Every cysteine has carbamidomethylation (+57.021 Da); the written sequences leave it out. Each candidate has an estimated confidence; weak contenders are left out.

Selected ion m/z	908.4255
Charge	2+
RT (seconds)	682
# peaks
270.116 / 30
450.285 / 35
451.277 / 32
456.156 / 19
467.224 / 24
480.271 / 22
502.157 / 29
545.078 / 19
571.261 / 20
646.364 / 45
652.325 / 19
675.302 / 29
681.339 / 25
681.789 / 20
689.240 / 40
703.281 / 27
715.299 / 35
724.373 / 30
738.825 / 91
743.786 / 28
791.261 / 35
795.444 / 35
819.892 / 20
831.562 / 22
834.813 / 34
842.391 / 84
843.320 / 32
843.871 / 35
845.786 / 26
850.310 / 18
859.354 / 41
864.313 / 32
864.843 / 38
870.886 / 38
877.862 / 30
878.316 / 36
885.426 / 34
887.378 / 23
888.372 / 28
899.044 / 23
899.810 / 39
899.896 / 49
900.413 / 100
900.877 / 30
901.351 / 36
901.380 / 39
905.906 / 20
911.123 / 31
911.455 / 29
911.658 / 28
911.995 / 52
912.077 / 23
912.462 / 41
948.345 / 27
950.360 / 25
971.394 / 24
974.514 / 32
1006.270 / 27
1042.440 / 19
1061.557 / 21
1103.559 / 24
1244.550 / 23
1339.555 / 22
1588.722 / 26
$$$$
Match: NIIHPAQAQETDVEHN (90%)
Modifications: none
Elemental formula: C76H118N24O28
Theoretical neutral mass: 1814.8547 Da
Backbone bonds with an ion: 6 of 15
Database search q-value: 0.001
Measured neutral mass: 1814.836 Da
Order taken from the database: N1-I2, I3-A6, Q9-E14
Matched peaks:
270.116,y2
646.364,b6
842.391,b15^2+
971.394,y8
1042.440,y9
1588.722,y14

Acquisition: Recorded for this sample: organism: Macaca fascicularis; material: sperm. Proteolysis was carried out with trypsin. The instrument was timsTOF Pro.